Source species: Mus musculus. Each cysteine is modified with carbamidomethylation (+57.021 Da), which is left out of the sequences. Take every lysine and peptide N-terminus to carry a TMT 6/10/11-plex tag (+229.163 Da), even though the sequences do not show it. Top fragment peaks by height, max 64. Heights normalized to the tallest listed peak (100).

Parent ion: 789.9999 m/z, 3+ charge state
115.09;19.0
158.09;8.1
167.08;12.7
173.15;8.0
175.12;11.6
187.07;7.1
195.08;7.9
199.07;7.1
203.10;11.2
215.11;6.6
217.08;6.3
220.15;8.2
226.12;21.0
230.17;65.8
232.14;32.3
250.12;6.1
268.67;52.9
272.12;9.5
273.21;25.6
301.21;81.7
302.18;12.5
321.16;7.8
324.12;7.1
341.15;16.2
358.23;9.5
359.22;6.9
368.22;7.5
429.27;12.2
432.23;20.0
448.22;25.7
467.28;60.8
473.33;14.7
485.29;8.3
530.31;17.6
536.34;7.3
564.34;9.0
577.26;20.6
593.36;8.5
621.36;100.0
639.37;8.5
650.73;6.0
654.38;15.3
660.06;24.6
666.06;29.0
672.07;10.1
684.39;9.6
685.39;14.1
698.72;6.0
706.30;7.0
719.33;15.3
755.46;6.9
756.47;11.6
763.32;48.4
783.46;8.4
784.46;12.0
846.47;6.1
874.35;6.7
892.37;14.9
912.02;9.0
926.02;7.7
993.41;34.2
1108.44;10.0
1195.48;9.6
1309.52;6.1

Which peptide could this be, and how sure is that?
APS(+79.97)PGPQDNSDTEGEESEGR (prob. 0.99)

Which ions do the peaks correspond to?
621.36 is b5-H3PO4; 301.21 is b1; 230.17 is whole tag; 467.28 is b3-H3PO4; 763.32 is y7; 993.41 is y9; 232.14 is y2; 448.22 is y4; 273.21 is a1; 226.12 is int. PQ; 577.26 is y5; 341.15 is int. PQD; 719.33 is b5; 892.37 is y8; 175.12 is y1; 1108.44 is y10; 1195.48 is y11; 564.34 is b4-H3PO4; 158.09 is y1-NH3; 187.07 is int. EG; 199.07 is int. DT-H2O; 706.30 is y6; 874.35 is y8-H2O; 215.11 is y2-NH3; 217.08 is int. DT; 1309.52 is y12; 846.47 is b7-H3PO4